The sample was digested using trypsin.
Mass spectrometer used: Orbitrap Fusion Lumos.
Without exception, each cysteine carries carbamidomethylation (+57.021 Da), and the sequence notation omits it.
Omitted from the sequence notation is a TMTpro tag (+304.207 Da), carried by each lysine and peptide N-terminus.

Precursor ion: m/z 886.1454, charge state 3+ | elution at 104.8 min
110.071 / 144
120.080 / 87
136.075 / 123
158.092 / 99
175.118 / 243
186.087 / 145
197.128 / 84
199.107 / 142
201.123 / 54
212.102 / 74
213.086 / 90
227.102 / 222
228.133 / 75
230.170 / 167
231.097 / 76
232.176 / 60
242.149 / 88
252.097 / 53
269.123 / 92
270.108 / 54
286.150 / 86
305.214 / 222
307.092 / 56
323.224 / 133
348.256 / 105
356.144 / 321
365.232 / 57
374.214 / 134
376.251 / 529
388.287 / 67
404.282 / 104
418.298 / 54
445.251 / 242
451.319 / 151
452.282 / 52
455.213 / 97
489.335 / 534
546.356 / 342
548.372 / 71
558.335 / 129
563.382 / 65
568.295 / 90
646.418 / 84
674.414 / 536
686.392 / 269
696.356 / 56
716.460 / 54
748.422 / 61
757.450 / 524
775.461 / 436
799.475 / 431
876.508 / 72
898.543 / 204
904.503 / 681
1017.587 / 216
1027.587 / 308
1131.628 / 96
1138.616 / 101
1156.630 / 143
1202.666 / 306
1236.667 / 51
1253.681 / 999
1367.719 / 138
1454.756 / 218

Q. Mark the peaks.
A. y1 = 175.118, y3 = 374.214, y4 = 445.251, y5 = 558.335, y6 = 686.392, y7 = 799.475, y8 = 898.543, y9 = 1027.587, y10 = 1156.630, y11 = 1253.681, y12 = 1367.719, y13 = 1454.756, b1 = 376.251, b2 = 489.335, b3 = 546.356, b4 = 674.414, b5 = 775.461, b6 = 904.503, b7 = 1017.587, b8 = 1131.628, b9 = 1202.666, y1-NH3 = 158.092, y2-NH3 = 286.150, y10-H2O = 1138.616, b5-H2O = 757.450, a1 = 348.256, a4 = 646.418, a6 = 876.508, GQ internal = 186.087, PE-CO internal = 199.107, NP internal = 212.102, TE-H2O internal = 213.086, PE internal = 227.102, LN internal = 228.133, TE internal = 231.097, LQ internal = 242.149, PEE internal = 356.144, PEEV internal = 455.213, PEEVL internal = 568.295, PEEVLQ internal = 696.356, cleaved tag = 305.214

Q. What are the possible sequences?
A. AIGQTELNASNPEEVLQLAAQR - secure

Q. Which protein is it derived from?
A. Integrator complex subunit 8 (Ints8, Q80V86), residues 960 to 981.

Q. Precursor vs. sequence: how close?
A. The m/z should be 886.1457 in theory, so the error is -0.3 ppm.

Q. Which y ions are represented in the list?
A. y1, y3, y4, y5, y6, y7, y8, y9, y10, y11, y12 and y13.